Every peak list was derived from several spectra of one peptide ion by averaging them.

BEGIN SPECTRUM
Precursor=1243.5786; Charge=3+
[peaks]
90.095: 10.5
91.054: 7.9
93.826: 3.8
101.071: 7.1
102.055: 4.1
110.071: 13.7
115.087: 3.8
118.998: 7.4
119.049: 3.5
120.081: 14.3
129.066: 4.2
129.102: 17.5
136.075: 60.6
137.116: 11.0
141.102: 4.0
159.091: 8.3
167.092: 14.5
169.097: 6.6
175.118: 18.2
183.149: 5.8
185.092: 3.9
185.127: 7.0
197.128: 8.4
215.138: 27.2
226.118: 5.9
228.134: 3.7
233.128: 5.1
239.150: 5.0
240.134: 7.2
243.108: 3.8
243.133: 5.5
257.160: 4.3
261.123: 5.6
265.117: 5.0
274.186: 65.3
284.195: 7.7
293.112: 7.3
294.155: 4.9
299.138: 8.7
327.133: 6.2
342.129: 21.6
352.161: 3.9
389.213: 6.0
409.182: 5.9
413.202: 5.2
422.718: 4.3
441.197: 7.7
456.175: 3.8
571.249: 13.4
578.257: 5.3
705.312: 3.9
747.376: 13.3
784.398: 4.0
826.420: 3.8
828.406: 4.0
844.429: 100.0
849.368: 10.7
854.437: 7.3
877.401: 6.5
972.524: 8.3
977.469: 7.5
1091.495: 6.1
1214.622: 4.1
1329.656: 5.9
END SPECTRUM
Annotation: y1 +R = 175.118 | y2 +V = 274.186 | y3 +D = 389.213 | y6 +PFN = 747.376 | y7 +P = 844.429 | y7++ = 422.718 | y8 +K = 972.524 | y10 +NQ = 1214.622 | y11 +N(deam) = 1329.656 | b2 +EI = 243.133 | y2-NH3 = 257.160 | y7-H2O = 826.420 | a1 = 102.055 | a2 = 215.138 | internal PY-CO = 233.128 | internal NQ = 243.108 | internal PY = 261.123 | internal TY = 265.117 | internal YE = 293.112 | internal YY-CO = 299.138 | internal YY = 327.133 | internal PDE = 342.129 | internal HVD = 352.161 | internal PDEV = 441.197 | internal YYE = 456.175 | internal PPFND = 571.249 | internal PDEVH = 578.257 | Imm-Q = 101.071 | Imm-H = 110.071 | Imm-F = 120.081 | Imm-Y = 136.075
Candidate peptides:
- EIPDEVHVDPYLC(cam)TYYYEIN(deam)NQKPPFNDVR (85%)
- EIPDEVHVDPYLC(cam)TYYYEINN(deam)QKPPFNDVR (5%)
PTMs: carbamidomethylation on C13 and deamidation on N20 | Chemical formula: C169H242N40O54S | Calculated mass: 3727.7141 Da | Matched intensity: 67% | From protein: Periplasmic oligopeptide-binding protein OppA (oppA, P23843) | Position in protein: 285-314 | Taxon: Escherichia coli

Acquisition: The biological material was derived from Escherichia coli. Fragmentation type: HCD.